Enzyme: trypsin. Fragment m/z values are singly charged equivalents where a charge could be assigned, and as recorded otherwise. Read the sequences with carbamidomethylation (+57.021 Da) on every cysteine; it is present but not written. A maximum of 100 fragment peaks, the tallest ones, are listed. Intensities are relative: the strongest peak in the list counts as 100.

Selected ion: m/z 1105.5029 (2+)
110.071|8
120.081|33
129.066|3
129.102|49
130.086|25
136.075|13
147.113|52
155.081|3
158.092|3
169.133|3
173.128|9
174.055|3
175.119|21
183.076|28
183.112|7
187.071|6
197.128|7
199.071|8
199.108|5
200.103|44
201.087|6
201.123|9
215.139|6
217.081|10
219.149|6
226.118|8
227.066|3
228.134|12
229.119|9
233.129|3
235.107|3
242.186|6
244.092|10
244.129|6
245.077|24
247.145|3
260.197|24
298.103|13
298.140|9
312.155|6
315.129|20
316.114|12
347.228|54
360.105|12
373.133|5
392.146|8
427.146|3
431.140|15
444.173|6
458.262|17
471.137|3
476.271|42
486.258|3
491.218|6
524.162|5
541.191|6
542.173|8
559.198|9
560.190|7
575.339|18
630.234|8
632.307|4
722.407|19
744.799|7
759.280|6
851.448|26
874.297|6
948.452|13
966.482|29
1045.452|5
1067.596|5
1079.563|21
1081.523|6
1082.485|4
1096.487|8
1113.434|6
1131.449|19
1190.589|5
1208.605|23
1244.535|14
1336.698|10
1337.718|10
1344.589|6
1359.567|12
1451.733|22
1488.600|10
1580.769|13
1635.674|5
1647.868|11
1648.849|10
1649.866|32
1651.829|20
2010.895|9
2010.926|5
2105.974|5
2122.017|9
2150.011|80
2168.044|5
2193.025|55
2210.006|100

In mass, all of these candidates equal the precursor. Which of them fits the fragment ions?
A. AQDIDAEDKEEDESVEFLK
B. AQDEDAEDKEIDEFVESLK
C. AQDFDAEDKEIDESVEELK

Answer: B
Count of matched b and y ions: 13 for A, 28 for B and 7 for C.

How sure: very high
Identified fragments:
147.113,y1 +K
260.197,y2 +L
347.228,y3 +S
476.271,y4 +E
575.339,y5 +V
722.407,y6 +F
851.448,y7 +E
966.482,y8 +D
1079.563,y9 +I
1208.605,y10 +E
1336.698,y11 +K
1451.733,y12 +D
1580.769,y13 +E
948.452,y16 2+ +EDA
2010.895,y17 +D
200.103,b2 +AQ
315.129,b3 +D
444.173,b4 +E
559.198,b5 +D
630.234,b6 +A
759.280,b7 +E
874.297,b8 +D
1131.449,b10 +KE
1244.535,b11 +I
1359.567,b12 +D
1488.600,b13 +E
744.799,b13 2+
1635.674,b14 +F
129.102,y1-H2O
130.086,y1-NH3
242.186,y2-H2O
458.262,y4-H2O
1190.589,y10-H2O
183.076,b2-NH3
298.103,b3-NH3
427.146,b4-NH3
541.191,b5-H2O
542.173,b5-NH3
1113.434,b10-H2O
1096.487,parent-H2O 2+
2210.006,parent
173.128,internal SL-CO
183.112,internal SL-H2O
187.071,internal DA
199.071,internal ES-H2O
201.087,internal AE
201.123,internal SL
217.081,internal ES
219.149,internal FV-CO
227.066,internal DE-H2O
229.119,internal ID
244.092,internal QD
244.129,internal DK
245.077,internal DE
247.145,internal FV
316.114,internal EDA
360.105,internal DED
373.133,internal QDE
392.146,internal DEF
431.140,internal DEDA
486.258,internal DKEI
120.081,imm(F)